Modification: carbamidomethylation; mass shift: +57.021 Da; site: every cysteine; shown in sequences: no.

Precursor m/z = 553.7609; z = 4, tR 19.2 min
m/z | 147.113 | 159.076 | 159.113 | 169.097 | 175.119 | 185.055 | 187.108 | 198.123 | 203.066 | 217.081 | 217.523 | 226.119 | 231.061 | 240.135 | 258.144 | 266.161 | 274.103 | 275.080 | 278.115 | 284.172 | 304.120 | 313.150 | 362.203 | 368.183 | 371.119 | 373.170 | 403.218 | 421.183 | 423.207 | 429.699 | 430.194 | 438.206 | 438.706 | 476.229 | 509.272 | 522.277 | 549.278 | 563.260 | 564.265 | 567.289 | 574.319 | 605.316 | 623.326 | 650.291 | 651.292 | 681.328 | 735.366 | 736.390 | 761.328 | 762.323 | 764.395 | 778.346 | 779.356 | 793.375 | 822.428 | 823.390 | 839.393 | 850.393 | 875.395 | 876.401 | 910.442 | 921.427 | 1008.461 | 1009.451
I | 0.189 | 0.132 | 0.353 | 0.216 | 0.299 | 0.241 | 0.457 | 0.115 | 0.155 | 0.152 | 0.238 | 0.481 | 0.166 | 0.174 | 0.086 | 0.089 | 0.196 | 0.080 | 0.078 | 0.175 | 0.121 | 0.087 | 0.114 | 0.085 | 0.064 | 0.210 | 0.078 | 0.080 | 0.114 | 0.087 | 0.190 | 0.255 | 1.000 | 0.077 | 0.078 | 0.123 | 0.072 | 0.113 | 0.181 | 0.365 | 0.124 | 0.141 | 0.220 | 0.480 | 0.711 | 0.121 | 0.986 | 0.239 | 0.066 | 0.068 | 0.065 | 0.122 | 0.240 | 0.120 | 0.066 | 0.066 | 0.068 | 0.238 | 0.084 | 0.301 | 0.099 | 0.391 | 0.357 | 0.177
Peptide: RHEVTICNYEASANPADHK
Confidence in the match: 0.99
Could also be: n/a
Chemical formula: C92H142N30O32S
Calculated mass: 2211.0127 Da
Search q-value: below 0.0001
From protein: PITH domain-containing protein 1 (PITHD1, A5PK88)
Protein's organism: Bos taurus
Precursor neutral mass: 2211.014 Da
Fragment ions: y12-NH3^2 = 650.291; y5 = 567.289; b5 = 623.326; y1 = 147.113; y2 = 284.172; b5-H2O = 605.316; b4 = 522.277; y6 = 681.328; b3 = 423.207; y9 = 910.442; y2-H2O = 266.161; y5-H2O = 549.278; y8 = 839.393

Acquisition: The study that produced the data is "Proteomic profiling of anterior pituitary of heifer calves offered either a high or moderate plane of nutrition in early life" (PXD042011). Sampled organism(s): Bos taurus. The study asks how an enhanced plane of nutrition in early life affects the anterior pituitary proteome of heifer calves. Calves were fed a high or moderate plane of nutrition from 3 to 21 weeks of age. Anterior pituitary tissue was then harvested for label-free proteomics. Experimental condition: material: anterior pituitary; time: 21 weeks of age. Peptides were generated by digestion with trypsin. Setup: Q Exactive HF, HCD.